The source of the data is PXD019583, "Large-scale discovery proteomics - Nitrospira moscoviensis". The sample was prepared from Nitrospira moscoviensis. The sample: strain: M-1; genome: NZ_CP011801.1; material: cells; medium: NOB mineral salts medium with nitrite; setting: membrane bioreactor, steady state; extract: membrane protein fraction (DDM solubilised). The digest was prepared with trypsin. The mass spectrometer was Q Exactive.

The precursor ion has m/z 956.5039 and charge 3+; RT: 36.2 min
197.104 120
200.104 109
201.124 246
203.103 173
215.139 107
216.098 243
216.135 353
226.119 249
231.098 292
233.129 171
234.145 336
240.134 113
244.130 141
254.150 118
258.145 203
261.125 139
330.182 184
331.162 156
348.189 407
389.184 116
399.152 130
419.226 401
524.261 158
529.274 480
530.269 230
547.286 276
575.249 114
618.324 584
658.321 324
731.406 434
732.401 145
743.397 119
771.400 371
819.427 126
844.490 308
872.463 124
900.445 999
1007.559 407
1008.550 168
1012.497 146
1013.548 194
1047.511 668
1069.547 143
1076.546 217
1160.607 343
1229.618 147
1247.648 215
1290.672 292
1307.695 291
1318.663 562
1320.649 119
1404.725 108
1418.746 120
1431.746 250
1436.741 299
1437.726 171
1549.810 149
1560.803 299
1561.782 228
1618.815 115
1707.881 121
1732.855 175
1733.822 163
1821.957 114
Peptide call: GRVTDEIEFLSAIEGDKYIIAQANSK
Confidence: 99%
Other possibilities: none close
Chemical formula: C126H203N33O43 | Precursor mass error: +6.5 ppm | Intensity explained: 70% | Backbone bonds with an ion: 19 of 25 | Protein: DNA-directed RNA polymerase subunit beta (rpoB, A0A0K2GAJ6) | Position in protein: 604-629 | Observed mass: 2866.490 Da | Residues whose order the peaks leave open: G1-D5, G15-D16, S25-K26
Marked peaks:
197.104 120 b(2)-NH3
200.104 109 internal-AQ
201.124 246 internal-VT
203.103 173 ?
215.139 107 ?
216.098 243 ?
216.135 353 y(2)-H2O
226.119 249 ?
231.098 292 ?
233.129 171 ?
234.145 336 y(2)
240.134 113 ?
244.130 141 internal-DK
254.150 118 ?
258.145 203 ?
261.125 139 ?
330.182 184 y(3)-H2O
331.162 156 y(3)-NH3
348.189 407 y(3)
389.184 116 ?
399.152 130 ?
419.226 401 y(4)
524.261 158 b(9)++
529.274 480 b(5)
530.269 230 ?
547.286 276 y(5)
575.249 114 ?
618.324 584 y(6)
658.321 324 b(6)
731.406 434 y(7)
732.401 145 ?
743.397 119 ?
771.400 371 b(7)
819.427 126 ?
844.490 308 y(8)
872.463 124 ?
900.445 999 b(8)
1007.559 407 y(9)
1008.550 168 ?
1012.497 146 b(18)++
1013.548 194 ?
1047.511 668 b(9)
1069.547 143 ?
1076.546 217 ?
1160.607 343 b(10)
1229.618 147 b(11)-H2O
1247.648 215 b(11)
1290.672 292 y(12)-NH3
1307.695 291 y(12)
1318.663 562 b(12)
1320.649 119 ?
1404.725 108 ?
1418.746 120 y(13)-H2O
1431.746 250 b(13)
1436.741 299 y(13)
1437.726 171 ?
1549.810 149 y(14)
1560.803 299 b(14)
1561.782 228 ?
1618.815 115 ?
1707.881 121 y(16)
1732.855 175 b(16)
1733.822 163 ?
1821.957 114 ?